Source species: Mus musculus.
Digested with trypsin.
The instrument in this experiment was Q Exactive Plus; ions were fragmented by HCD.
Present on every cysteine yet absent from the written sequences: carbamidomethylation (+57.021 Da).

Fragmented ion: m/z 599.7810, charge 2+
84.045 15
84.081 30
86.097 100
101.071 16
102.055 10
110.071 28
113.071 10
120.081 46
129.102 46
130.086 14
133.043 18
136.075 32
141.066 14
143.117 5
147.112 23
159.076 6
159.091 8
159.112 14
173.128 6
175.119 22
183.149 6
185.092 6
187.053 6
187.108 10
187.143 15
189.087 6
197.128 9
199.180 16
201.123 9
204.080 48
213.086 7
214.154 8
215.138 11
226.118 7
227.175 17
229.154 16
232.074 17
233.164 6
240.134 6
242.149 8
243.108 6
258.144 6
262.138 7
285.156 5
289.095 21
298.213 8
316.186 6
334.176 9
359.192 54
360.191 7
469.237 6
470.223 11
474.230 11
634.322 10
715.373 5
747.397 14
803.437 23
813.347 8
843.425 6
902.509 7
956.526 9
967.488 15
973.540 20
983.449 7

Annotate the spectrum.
{"147.112": "y(1)+", "262.138": "y(2)+", "359.192": "y(3)+", "634.322": "y(5)+", "747.397": "y(6)+", "967.488": "y(8)+", "232.074": "b(2)+", "289.095": "b(3)+", "129.102": "y(1)-H2O+", "130.086": "y(1)-NH3+", "469.237": "y(4)-H2O+", "470.223": "y(4)-NH3+", "133.043": "a(1)+", "204.080": "a(2)+", "185.092": "PD-CO internal", "213.086": "PD internal", "226.118": "QP internal", "334.176": "GYL internal", "84.045": "immonium Q-NH3", "84.081": "immonium K-NH3", "86.097": "immonium L/I", "101.071": "immonium Q", "120.081": "immonium F", "136.075": "immonium Y"}

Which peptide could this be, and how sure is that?
CAGYLFQPDK, 99%

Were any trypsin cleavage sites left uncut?
Zero.